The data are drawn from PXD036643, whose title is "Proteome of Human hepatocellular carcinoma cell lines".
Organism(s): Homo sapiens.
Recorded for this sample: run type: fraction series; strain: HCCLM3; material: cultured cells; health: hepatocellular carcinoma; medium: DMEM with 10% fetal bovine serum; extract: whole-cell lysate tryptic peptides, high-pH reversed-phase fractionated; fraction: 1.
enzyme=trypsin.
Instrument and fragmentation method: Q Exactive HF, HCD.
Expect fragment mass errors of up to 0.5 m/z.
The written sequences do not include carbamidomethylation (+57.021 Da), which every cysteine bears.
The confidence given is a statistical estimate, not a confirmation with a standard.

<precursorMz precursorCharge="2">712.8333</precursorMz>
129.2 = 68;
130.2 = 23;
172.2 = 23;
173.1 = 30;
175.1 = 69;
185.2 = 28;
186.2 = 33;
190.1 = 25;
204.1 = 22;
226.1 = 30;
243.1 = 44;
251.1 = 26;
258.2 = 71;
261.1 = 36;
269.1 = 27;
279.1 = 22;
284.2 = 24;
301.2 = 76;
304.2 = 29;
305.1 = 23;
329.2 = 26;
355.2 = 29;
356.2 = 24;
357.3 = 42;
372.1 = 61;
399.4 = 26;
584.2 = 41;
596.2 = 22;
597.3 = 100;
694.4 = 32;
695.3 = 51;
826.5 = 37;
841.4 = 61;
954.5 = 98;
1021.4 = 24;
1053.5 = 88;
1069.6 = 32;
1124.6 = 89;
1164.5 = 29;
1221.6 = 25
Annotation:
m/z 954.5: y9
m/z 1124.6: y11
m/z 1053.5: y10
m/z 301.2: b3
m/z 129.2: y1-H2O
m/z 372.1: b4
m/z 841.4: y8
m/z 243.1: y3-H2O
m/z 261.1: y3
m/z 186.2: y2-H2O
m/z 173.1: b2
m/z 1164.5: b11
m/z 355.2: b4-NH3
m/z 1221.6: b12
m/z 284.2: b3-NH3
m/z 204.1: y2
Match: DGQAVLENVSEGGK and a sodium ion in place of a proton (+21.982 Da), position not fixed by the fragments
Estimated confidence: 0.90
Protein match: N-acylglucosamine 2-epimerase (RENBP, P51606); Protein positions: 231-244; Species: Homo sapiens; Observed mass: 1423.652 Da